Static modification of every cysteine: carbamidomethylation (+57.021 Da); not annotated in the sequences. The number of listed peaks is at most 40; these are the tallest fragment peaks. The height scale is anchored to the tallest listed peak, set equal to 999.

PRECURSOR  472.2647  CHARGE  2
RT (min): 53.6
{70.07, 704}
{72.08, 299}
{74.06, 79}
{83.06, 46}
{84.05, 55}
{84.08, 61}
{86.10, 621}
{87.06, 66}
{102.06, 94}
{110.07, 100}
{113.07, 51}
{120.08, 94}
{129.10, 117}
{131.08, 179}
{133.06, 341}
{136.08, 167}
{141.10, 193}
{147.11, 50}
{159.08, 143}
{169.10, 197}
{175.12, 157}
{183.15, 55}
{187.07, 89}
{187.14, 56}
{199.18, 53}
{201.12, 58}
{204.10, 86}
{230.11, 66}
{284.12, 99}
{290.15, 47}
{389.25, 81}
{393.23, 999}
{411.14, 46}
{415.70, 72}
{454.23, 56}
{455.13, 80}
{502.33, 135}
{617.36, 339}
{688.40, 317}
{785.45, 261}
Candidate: ASPADLLTR
Probability correct: 0.99
PTMs: none; Error: +1.5 ppm; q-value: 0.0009; From protein: Uncharacterized protein (F7D13_16645, A0ABX6ERK1); Position in protein: 30-38; Neutral mass: 942.515 Da; Stretches of unproven order: A1-S2, L7-T8
Fragment ions:
70.07 imm. P
74.06 imm. T
86.10 imm. L/I
131.08 a(2)
141.10 int(PA-28)
159.08 b(2)
169.10 int(PA)
175.12 y(1)
187.07 int(AD)
284.12 int(PAD)
389.25 y(3)
393.23 y(7)(2+)
502.33 y(4)
617.36 y(5)
688.40 y(6)
785.45 y(7)

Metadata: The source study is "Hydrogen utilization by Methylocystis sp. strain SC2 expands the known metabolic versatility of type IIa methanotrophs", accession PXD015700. Sampled organism(s): Methylocystis hydrogenophila. Recorded for this sample: strain: SC2; material: cells. The digest was prepared with trypsin. Which instrument? Q Exactive.